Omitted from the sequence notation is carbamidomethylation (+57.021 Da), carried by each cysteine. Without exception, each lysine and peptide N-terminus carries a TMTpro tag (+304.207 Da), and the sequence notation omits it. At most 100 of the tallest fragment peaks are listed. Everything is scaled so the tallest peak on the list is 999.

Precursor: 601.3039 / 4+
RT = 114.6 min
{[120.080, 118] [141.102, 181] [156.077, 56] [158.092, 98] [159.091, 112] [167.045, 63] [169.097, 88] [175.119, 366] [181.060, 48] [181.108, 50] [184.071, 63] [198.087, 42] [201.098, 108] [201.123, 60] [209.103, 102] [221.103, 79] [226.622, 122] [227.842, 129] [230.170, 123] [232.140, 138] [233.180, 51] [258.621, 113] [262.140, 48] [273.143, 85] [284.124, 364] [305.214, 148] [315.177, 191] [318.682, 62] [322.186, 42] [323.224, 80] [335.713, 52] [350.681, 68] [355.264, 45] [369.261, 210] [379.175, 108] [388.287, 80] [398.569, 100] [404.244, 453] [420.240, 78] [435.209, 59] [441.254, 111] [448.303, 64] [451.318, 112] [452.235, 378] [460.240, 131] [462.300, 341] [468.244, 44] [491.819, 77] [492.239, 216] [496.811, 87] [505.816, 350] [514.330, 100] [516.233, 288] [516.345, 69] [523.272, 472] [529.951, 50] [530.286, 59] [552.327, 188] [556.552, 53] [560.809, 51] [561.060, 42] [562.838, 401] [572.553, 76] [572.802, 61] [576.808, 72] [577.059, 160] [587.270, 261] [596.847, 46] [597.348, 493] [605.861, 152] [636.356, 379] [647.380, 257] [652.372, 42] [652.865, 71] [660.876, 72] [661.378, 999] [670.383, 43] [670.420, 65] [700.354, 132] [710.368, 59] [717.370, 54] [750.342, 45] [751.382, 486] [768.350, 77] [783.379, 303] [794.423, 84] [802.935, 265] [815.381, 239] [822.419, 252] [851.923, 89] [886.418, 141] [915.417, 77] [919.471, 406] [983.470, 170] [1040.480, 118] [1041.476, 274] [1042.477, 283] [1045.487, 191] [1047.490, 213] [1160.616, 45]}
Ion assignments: 175.119 -> y1 +R, 232.140 -> y2 +G, 379.175 -> y3 +M(ox), 516.233 -> y4 +H, 258.621 -> y4++, 587.270 -> y5 +A, 700.354 -> y6 +L, 350.681 -> y6++, 815.381 -> y7 +D, 886.418 -> y8 +A, 983.470 -> y9 +P, 492.239 -> y9++, 369.261 -> b1++ +K, 462.300 -> b2++ +W, 505.816 -> b3++ +S, 562.838 -> b4++ +N, 710.368 -> b6++ +S(ph)Q, 851.923 -> b9++ +PAD, 158.092 -> y1-NH3, 315.177 -> y3-CH4SO, 452.235 -> y4-CH4SO, 226.622 -> y4-CH4SO++, 523.272 -> y5-CH4SO, 636.356 -> y6-CH4SO, 318.682 -> y6-CH4SO++, 751.382 -> y7-CH4SO, 822.419 -> y8-CH4SO, 919.471 -> y9-CH4SO, 460.240 -> y9-CH4SO++, 496.811 -> b3-H2O++, 597.348 -> b5-H3PO4++, 661.378 -> b6-H3PO4++, 802.935 -> b9-H3PO4++, 576.808 -> p-H3PO4++++, 284.124 -> int. PAD, 322.186 -> int. LAH, 468.244 -> int. PADLA, 159.091 -> immonium W, 305.214 -> tag ion, 577.059 -> p-H3PO4++++ M+1
Best match: KWSNS(ph)QPADLAHM(ox)GR
Confidence: 95%
Elemental formula: C88[13C]14H163N26[15N]4O32PS; Explained intensity: 61%; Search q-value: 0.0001; Protein: SH2 domain-containing protein 3A (SH2D3A, Q9BRG2); Residues: 143-157; Measured neutral mass: 2401.186 Da

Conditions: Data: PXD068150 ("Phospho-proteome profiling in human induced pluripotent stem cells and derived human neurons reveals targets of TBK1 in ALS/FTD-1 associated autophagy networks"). The sample material stems from Homo sapiens. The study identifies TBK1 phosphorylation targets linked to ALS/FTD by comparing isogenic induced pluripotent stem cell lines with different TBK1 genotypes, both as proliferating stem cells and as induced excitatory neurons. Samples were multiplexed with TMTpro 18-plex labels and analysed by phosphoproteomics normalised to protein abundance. Sample details: method: TMTpro 18-plex, Orbitrap HCD MS2. Enzyme used for proteolysis: trypsin. Fragmentation by HCD.